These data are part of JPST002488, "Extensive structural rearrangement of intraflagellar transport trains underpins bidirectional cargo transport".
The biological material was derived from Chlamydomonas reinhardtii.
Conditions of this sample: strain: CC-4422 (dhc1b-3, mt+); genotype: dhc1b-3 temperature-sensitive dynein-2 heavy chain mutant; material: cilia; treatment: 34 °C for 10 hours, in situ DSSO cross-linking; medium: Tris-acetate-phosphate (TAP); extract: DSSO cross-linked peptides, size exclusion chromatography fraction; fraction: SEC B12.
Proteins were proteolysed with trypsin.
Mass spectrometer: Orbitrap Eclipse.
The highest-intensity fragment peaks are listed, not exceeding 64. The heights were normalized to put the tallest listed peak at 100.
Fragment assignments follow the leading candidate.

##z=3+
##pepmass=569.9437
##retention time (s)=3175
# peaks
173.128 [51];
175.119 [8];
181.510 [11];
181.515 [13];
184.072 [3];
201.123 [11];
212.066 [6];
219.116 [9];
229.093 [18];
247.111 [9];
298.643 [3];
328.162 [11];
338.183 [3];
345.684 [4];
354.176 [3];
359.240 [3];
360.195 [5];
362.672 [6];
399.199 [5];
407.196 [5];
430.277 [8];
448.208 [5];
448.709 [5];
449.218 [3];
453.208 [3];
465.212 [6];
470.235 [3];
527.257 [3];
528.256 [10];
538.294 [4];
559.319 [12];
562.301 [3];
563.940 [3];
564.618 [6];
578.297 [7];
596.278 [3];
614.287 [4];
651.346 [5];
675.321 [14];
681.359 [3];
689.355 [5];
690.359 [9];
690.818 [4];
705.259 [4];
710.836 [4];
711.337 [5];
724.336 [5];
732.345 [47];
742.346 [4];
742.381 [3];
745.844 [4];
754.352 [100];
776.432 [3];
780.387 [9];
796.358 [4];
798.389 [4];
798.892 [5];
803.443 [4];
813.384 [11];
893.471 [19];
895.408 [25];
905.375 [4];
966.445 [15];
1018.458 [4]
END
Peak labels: a2 at 173.128, y1 at 175.119, b2 at 201.123, y6++ at 345.684, y3 at 359.240, y4 at 430.277, y5 at 559.319, parent-H2O+++ at 563.940, y11++ at 675.321, y6 at 690.359, y12++ at 710.836, y12++ isotope at 711.337, y13-NH3++ at 745.844, y13++ at 754.352, y7 at 803.443, b8 at 905.375, b9 at 1018.458
Candidates: {"SISADRC(cam)DLMEALAR": "99%"}
Formula: C68H118N22O25S2
Calculated monoisotopic mass: 1706.8080 Da
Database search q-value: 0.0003
Residues the ladder does not order: S1-I2, D5-D8, L13-A14